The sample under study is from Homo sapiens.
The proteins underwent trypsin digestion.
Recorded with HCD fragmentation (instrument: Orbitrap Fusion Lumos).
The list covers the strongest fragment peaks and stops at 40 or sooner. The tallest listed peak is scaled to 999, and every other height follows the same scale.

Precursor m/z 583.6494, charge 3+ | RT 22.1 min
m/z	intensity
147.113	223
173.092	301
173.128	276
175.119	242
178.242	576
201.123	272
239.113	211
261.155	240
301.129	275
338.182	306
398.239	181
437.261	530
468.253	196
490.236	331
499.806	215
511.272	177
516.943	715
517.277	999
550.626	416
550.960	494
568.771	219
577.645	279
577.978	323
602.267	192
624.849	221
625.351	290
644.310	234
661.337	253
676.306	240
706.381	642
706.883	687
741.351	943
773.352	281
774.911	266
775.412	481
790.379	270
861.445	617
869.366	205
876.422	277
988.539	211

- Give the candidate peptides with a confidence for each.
  VTHYFIDLNKKENK
Probability correct: 0.99

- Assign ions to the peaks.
  147.113  y1
173.128  a2
201.123  b2
261.155  y2
338.182  b3
437.261  y7++
516.943  y12+++
517.277  y12+++ isotope
550.626  y13+++
550.960  y13+++ isotope
577.645  precursor-H2O+++
577.978  precursor-NH3+++
624.849  y10++
625.351  y10++ isotope
706.381  y11++
706.883  y11++ isotope
774.911  y12++
775.412  y12++ isotope
876.422  b7
988.539  y8